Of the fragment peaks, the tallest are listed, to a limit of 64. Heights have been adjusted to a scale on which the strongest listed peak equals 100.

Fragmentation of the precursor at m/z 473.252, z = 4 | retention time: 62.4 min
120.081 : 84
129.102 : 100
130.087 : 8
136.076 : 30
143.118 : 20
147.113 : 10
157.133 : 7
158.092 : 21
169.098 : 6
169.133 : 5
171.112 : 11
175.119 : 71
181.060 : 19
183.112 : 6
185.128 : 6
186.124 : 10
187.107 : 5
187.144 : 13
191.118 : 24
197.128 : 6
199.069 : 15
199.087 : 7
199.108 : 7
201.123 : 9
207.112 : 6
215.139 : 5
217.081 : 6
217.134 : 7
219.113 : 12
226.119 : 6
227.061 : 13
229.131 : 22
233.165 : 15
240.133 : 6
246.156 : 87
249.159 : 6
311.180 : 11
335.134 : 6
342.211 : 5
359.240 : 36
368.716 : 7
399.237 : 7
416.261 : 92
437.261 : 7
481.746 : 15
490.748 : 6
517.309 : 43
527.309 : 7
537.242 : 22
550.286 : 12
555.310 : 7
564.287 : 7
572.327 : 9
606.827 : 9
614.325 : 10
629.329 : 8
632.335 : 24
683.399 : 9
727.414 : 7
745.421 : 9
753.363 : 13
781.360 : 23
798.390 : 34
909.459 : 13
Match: EDGPRPFKAFLDTGLAR 0.90
Chemical formula: C85H132N24O25; Monoisotopic mass: 1888.9795 Da; Intensity explained: 60%; Bonds covered: 7 of 16; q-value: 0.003; Neutral mass: 1888.979 Da; Termini: one end was not made by the enzyme; Order not fixed by the main ion series: E1-F10
What each peak is:
120.081: F immonium
143.118: int GL-CO
157.133: int LA-CO
158.092: y1-NH3
171.112: int GL
175.119: y1
185.128: int LA
191.118: int AF-CO
217.081: a2
219.113: int AF
229.131: y2-NH3
246.156: y2
311.180: int GPR
342.211: y3-NH3
359.240: y3
399.237: y4-NH3
416.261: y4
490.748: b9-H2O++
517.309: y5
537.242: b5-H2O
564.287: b10-H2O++
614.325: y6-H2O
632.335: y6
727.414: y7-H2O
745.421: y7
781.360: b7-H2O
909.459: b8-H2O

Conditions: The protease used was trypsin. Mass spectrometer Q Exactive, fragmentation HCD.